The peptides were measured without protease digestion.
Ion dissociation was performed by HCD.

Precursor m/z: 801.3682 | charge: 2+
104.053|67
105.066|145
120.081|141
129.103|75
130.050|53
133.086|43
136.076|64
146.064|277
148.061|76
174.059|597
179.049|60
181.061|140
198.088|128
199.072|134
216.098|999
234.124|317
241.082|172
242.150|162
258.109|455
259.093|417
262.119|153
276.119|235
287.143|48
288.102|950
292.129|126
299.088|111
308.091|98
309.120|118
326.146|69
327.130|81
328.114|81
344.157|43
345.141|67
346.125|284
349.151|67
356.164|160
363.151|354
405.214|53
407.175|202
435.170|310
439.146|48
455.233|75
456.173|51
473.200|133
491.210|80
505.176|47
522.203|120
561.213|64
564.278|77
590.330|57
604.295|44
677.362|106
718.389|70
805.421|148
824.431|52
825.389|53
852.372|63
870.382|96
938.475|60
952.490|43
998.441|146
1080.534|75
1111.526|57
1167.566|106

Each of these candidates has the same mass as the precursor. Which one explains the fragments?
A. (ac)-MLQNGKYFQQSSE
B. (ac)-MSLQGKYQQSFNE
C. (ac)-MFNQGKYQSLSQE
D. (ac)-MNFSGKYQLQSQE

The answer is (ac)-MNFSGKYQLQSQE, option D. Totals of matched b and y ions: 3 for A, 2 for B, 6 for C and 14 for D.

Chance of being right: 0.99
Annotation:
148.06 y1
276.12 y2
363.15 y3
491.21 y4
604.30 y5
1080.53 y9
1167.57 y10
174.06 b1
288.10 b2
435.17 b3
522.20 b4
870.38 b7
998.44 b8
1111.53 b9
130.05 y1-H2O
258.11 y2-H2O
259.09 y2-NH3
345.14 y3-H2O
346.13 y3-NH3
473.20 y4-H2O
505.18 b4-NH3
561.21 b5-H2O
852.37 b7-H2O
146.06 a1
407.18 a3
198.09 internal QS-H2O
216.10 internal QS
234.12 internal NF-CO
242.15 internal QL
262.12 internal NF
292.13 internal YQ
326.15 internal QSQ-H2O
344.16 internal QSQ
349.15 internal NFS
405.21 internal YQL
104.05 M immonium
120.08 F immonium
136.08 Y immonium